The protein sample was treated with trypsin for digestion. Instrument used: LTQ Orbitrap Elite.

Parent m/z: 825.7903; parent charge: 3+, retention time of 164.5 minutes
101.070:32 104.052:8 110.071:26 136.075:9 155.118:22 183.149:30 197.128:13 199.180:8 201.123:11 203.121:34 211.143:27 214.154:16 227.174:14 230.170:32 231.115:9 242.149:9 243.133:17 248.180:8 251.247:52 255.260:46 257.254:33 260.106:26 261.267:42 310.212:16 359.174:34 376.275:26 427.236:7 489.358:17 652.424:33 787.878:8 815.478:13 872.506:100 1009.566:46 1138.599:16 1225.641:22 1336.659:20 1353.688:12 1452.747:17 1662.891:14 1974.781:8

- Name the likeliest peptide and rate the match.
  VMQLLEVPIVQSEHGYYIK(tmt) - 99%

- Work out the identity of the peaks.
  101.07: imm. Q; 104.05: imm. M; 110.07: imm. H; 136.08: imm. Y; 183.15: int(PI-CO); 197.13: int(VP); 199.18: int(LL-CO); 203.12: a2; 211.14: int(PI); 214.15: int(QL-CO); 227.17: int(LL); 230.17: cleaved tag; 231.12: b2; 242.15: int(QL); 243.13: int(LE); 260.11: int(MQ); 310.21: int(VPI); 359.17: b3; 376.28: y1; 489.36: y2; 652.42: y3; 815.48: y4; 872.51: y5; 1009.57: y6; 1138.60: y7; 1225.64: y8; 1336.66: y9-NH3; 1353.69: y9; 1452.75: y10; 1662.89: y12

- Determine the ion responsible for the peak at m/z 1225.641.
  It is y8 at m/z 1225.641: the last 8 residues (SEHGYYIK), charge 1+.

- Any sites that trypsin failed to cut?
  None present.

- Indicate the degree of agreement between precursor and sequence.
  The calculated m/z equals 825.7888; accordingly, the error equals +1.8 ppm.

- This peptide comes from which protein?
  Phenylalanyl-tRNA synthetase beta chain (MGAL_10B012203, A0A8B6DZJ3), residues 238 to 256.